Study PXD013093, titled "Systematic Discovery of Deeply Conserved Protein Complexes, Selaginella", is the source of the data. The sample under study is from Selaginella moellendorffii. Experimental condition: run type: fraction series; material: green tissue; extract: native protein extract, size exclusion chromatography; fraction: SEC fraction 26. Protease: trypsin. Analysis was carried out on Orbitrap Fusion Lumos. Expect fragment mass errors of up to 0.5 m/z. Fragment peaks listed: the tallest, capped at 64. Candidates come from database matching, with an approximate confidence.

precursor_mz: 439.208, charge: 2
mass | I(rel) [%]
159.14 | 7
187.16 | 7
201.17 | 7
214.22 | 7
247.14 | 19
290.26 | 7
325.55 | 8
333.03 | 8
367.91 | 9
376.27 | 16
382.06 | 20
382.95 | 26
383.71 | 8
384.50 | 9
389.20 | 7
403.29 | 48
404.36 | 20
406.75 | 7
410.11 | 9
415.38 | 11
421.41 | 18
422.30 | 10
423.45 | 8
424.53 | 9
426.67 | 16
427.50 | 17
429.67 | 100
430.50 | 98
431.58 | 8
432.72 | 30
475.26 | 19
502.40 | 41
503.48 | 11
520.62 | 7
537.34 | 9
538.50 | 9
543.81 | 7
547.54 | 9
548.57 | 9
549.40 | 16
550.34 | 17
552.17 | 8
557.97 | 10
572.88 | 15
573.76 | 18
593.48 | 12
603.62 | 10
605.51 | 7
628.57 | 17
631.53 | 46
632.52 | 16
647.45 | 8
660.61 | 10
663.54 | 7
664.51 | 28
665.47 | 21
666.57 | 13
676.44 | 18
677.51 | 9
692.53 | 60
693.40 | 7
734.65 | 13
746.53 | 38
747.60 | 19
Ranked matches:
* MDEVIDR (confidence 95%)
Mods: none | Molecular formula: C35H60N10O14S | Calculated monoisotopic mass: 876.4011 Da | Explained intensity: 25% | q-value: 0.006 | Precursor neutral mass: 876.401 Da | Residues the ladder does not order: D6-R7
Fragment annotation:
ion	m/z
y2	290.26
y3	403.29
y4	502.40
y5	631.53
y6	746.53
b2	247.14
b3	376.27
b4	475.26
y4 iso1	503.48
y5 iso1	632.52
y6 iso1	747.60